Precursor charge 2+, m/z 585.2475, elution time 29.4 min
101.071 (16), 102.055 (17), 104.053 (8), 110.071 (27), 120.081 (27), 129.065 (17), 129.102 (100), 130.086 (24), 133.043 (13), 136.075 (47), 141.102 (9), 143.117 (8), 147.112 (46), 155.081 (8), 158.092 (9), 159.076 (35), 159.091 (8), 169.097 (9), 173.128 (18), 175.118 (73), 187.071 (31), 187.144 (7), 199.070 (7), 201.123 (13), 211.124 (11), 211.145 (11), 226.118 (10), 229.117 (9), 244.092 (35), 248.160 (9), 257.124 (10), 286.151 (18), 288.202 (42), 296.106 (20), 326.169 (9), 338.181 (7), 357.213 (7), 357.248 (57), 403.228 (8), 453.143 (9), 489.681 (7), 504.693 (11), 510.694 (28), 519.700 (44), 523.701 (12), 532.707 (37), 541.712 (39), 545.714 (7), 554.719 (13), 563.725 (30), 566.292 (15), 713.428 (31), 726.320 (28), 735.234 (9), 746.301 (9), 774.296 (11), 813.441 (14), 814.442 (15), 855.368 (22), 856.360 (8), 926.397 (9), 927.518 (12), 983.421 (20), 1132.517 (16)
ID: DAGAEC[Carbamidomethyl]YDLR - secure, 99%
Mods: carbamidomethylation on C6; Formula: C47H72N14O19S; Calculated monoisotopic mass: 1168.4819 Da; Precursor error: -1.2 ppm; Bonds covered: 8 of 9; Protein: Scavenger receptor cysteine-rich type 1 protein M130-like (LOC116287702, A0A6P8HC42)
Assigned peaks: y1 = 175.12, y2 = 288.20, y3 = 403.23, y4 = 566.29, y5 = 726.32, y6 = 855.37, y7 = 926.40, y8 = 983.42, b2 = 187.07, b3 = 244.09, y1-NH3 = 158.09, a2 = 159.08, int. EC[Carbamidomethyl]Y = 453.14, immonium E = 102.06, immonium C(cam) = 133.04, immonium Y = 136.08

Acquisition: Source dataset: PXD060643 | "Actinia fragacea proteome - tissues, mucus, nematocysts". The sample originates from Actinia fragacea. Recorded for this sample: material: nematocysts; extract: SDT buffer protein extract, trypsin digest. Protein digestion was performed with trypsin. Instrument for these spectra: Q Exactive HF.